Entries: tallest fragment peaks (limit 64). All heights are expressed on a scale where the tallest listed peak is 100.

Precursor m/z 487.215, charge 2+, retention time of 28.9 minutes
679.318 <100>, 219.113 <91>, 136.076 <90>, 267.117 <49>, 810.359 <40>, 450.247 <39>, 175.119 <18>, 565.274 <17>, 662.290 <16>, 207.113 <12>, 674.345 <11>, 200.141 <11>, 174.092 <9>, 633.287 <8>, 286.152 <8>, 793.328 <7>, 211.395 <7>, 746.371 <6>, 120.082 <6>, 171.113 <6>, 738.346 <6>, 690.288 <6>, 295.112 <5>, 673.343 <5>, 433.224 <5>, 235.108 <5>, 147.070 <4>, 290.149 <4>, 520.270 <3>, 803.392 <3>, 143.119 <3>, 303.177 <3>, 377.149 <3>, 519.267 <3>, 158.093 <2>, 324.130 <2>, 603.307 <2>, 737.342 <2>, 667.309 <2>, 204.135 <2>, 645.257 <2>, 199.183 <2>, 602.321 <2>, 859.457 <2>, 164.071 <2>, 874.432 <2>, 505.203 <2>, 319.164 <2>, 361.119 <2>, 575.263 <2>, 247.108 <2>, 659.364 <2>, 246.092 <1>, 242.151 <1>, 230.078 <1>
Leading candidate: YMNDFQR (firm)
Chemical formula: C42H60N12O13S; Calculated mass: 972.4124 Da; From protein: Kinesin (BruAb1_1029, Q57DA5); Protein positions: 1509-1515; Species: Brucella abortus; Neutral mass: 972.415 Da
Fragment assignments:
679.318 <100> [y(5)], 219.113 <91> [unassigned], 136.076 <90> [Imm-Y], 267.117 <49> [a(2)], 810.359 <40> [y(6)], 450.247 <39> [y(3)], 175.119 <18> [y(1)], 565.274 <17> [y(4)], 662.290 <16> [y(5)-NH3], 207.113 <12> [unassigned], 674.345 <11> [unassigned], 200.141 <11> [unassigned], 174.092 <9> [unassigned], 633.287 <8> [unassigned], 286.152 <8> [y(2)-NH3], 793.328 <7> [y(6)-NH3], 211.395 <7> [unassigned], 746.371 <6> [unassigned], 120.082 <6> [Imm-F], 171.113 <6> [unassigned], 738.346 <6> [unassigned], 690.288 <6> [unassigned], 295.112 <5> [b(2)], 673.343 <5> [unassigned], 433.224 <5> [y(3)-NH3], 235.108 <5> [unassigned], 147.070 <4> [unassigned], 290.149 <4> [unassigned], 520.270 <3> [unassigned], 803.392 <3> [unassigned], 143.119 <3> [unassigned], 303.177 <3> [y(2)], 377.149 <3> [NDF internal], 519.267 <3> [unassigned], 158.093 <2> [y(1)-NH3], 324.130 <2> [unassigned], 603.307 <2> [unassigned], 737.342 <2> [unassigned], 667.309 <2> [unassigned], 204.135 <2> [unassigned], 645.257 <2> [unassigned], 199.183 <2> [unassigned], 602.321 <2> [unassigned], 859.457 <2> [unassigned], 164.071 <2> [unassigned], 874.432 <2> [unassigned], 505.203 <2> [NDFQ internal], 319.164 <2> [unassigned], 361.119 <2> [MND internal], 575.263 <2> [unassigned], 247.108 <2> [unassigned], 659.364 <2> [unassigned], 246.092 <1> [MN internal], 242.151 <1> [unassigned], 230.078 <1> [ND internal]

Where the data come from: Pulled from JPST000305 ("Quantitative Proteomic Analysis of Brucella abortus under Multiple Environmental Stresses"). Source organism: Brucella abortus. Recorded for this sample: strain: 104-M; material: cells. The protein sample was treated with trypsin for digestion. The experiment used Q Exactive as its mass spectrometer.